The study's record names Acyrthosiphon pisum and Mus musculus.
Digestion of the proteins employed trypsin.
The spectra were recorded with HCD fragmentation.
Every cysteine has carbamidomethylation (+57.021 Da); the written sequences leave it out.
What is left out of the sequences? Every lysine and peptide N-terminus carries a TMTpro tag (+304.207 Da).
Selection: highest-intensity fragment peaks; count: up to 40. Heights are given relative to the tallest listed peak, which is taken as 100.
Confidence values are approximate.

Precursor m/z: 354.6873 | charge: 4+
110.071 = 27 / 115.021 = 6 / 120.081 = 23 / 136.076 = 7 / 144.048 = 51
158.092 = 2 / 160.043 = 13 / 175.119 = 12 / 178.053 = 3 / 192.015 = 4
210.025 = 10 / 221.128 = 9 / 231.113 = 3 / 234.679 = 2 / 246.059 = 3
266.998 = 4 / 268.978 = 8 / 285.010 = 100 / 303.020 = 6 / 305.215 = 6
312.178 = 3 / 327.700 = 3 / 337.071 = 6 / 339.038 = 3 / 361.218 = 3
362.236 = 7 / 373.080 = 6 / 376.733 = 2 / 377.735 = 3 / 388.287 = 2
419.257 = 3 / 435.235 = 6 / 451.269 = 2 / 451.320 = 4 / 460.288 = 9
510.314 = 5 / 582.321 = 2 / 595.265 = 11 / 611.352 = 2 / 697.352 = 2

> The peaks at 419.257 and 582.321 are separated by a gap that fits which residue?
The gap is 163.064, which matches tyrosine (Y), residue mass 163.063.

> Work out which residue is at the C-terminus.
R, arginine.

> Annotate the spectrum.
175.119 y1+ +R; 312.178 y2+ +H; 697.352 y5+ +AWQ; 419.257 b1+ +N; 582.321 b2+ +Y; 158.092 y1-NH3+; 110.071 imm. H; 136.076 imm. Y; 305.215 cleaved tag

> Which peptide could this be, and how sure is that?
NYHAWQHR (prob. 0.99)

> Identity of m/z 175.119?
m/z 175.119, ion y1+, the last residue (R), charge 1+.

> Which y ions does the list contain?
y1, y2 and y5.